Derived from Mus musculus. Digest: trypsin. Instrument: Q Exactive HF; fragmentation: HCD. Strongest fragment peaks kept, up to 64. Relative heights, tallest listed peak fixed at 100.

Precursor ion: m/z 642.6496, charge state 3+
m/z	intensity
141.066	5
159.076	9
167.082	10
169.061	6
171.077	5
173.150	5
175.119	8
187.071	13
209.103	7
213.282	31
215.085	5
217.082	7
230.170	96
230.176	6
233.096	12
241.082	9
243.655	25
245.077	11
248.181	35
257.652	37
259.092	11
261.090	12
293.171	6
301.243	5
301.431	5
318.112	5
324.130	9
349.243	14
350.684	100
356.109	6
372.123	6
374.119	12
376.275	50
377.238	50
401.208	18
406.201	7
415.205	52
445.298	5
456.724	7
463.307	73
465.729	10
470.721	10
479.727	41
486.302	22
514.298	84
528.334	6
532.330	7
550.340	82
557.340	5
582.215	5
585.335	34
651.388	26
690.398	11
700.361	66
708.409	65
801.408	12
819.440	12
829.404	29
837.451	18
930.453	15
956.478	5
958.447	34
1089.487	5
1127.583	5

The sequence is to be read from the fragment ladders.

Precursor at m/z 642.6496 and 3+, hence neutral mass 1924.927 Da.

The y ions, taken from the C-terminus, build up from water plus a proton (19.018):
y1 376.275: +357.257 = K(+229.16)
y2 463.307: +87.032 = S
y3 550.340: +87.033 = S
y4 651.388: +101.048 = T
y5 708.409: +57.021 = G
y6 837.451: +129.042 = E
From the final y ion to the full peptide (MH+): 1088.48 = a stretch that the mass alone does not identify

b series, reading in from the N-terminus, initial value a proton (1.007):
b1 377.238: +376.231 = F with the terminal +229.16
b2 514.298: +137.060 = H
b3 585.335: +71.037 = A
b4 700.361: +115.026 = D
b5 829.404: +129.043 = E
b6 958.447: +129.043 = E
b7 1089.487: +131.040 = M

Result: [+229.1629]-FHADEEMEGTSSK[+229.1629], 1924.924 Da (calculated).

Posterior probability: 0.99
Interpreted peaks: 376.275 -> y1 +K[+229.1629]; 463.307 -> y2 +S; 550.340 -> y3 +S; 651.388 -> y4 +T; 708.409 -> y5 +G; 837.451 -> y6 +E; 377.238 -> b1 +[+229.1629]-F; 514.298 -> b2 +H; 257.652 -> b2(2+); 585.335 -> b3 +A; 293.171 -> b3(2+); 700.361 -> b4 +D; 350.684 -> b4(2+); 829.404 -> b5 +E; 415.205 -> b5(2+); 958.447 -> b6 +E; 479.727 -> b6(2+); 1089.487 -> b7 +M; 445.298 -> y2-18; 532.330 -> y3-18; 690.398 -> y5-18; 819.440 -> y6-18; 406.201 -> b5-18(2+); 470.721 -> b6-18(2+); 349.243 -> a1; 486.302 -> a2; 557.340 -> a3; 801.408 -> a5; 930.453 -> a6; 141.066 -> int GT-18; 159.076 -> int GT; 187.071 -> int AD; 209.103 -> int HA; 217.082 -> int DE-28; 233.096 -> int EM-28; 241.082 -> int EE-18; 245.077 -> int DE; 259.092 -> int EE; 261.090 -> int EM; 318.112 -> int MEG; 324.130 -> int HAD; 356.109 -> int DEE-18; 374.119 -> int DEE; 230.170 -> whole tag